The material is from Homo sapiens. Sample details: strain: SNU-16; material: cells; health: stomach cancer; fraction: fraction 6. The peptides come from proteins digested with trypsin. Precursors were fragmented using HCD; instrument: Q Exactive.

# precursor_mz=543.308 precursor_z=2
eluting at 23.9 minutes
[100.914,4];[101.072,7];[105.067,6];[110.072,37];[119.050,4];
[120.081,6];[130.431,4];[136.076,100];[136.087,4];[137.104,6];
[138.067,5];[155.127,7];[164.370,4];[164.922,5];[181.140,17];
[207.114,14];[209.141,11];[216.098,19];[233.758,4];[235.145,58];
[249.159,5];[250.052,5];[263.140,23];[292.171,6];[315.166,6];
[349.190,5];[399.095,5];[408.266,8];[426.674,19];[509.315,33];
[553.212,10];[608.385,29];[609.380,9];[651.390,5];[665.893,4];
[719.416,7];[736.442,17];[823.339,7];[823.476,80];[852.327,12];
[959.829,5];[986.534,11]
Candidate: VYSQVTVQR[Label:13C(6)]
Estimated confidence: 0.99
Intensity explained: 67%
Backbone bonds with an ion: 7 of 8
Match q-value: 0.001
Protein match: Epidermal growth factor receptor kinase substrate 8-like protein 1 (EPS8L1, Q8TE68)
Organism: Homo sapiens
Order not fixed by the main ion series: V7-Q8
Assignments:
101.072: imm. Q
136.076: imm. Y
181.140: y1
216.098: int. SQ
235.145: a2
263.140: b2
292.171: y2-NH3
315.166: int. SQV
408.266: y3
509.315: y4
608.385: y5
719.416: y6-NH3
736.442: y6
823.476: y7
986.534: y8